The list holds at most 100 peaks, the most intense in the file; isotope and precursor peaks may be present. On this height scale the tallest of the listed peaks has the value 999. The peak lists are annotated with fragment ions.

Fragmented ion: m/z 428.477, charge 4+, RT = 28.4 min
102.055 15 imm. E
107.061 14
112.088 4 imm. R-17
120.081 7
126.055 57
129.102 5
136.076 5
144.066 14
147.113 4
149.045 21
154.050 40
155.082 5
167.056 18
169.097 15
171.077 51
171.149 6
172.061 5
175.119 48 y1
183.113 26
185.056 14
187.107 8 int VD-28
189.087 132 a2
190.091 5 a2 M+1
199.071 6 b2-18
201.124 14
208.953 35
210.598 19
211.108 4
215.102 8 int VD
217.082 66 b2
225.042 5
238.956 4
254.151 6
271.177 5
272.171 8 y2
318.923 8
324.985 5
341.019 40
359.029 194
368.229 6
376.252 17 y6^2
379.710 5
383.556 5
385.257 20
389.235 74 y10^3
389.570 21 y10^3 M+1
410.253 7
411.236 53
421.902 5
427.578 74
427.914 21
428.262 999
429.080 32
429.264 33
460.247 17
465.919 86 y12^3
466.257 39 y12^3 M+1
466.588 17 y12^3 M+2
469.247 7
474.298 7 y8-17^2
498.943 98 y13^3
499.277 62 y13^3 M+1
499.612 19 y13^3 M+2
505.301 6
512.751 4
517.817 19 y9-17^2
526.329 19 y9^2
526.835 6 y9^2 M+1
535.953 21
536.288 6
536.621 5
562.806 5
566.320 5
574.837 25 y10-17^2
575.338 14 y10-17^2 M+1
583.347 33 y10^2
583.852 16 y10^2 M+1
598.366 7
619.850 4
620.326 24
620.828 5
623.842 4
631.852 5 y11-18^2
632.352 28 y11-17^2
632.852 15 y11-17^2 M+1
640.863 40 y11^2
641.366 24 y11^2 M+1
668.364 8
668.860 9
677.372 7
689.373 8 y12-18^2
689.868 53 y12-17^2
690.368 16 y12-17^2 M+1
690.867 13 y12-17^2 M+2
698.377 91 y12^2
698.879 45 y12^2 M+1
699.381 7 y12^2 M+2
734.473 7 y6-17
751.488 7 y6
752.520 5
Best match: SEVDDNSGRPLLRPR - 98%
Elemental formula: C70H119N25O25; Cleavages seen: 8 of 14; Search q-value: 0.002; Protein's organism: Clostridioides difficile; Measured neutral mass: 1709.879 Da

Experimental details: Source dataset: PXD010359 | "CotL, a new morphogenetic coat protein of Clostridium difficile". Organism: Clostridioides difficile 630. Recorded for this sample: strain: 630; material: spores; extract: total spore proteins, urea 8 M. Protease used: trypsin. The peptide ions were fragmented by HCD; the mass spectrometer was Q Exactive HF.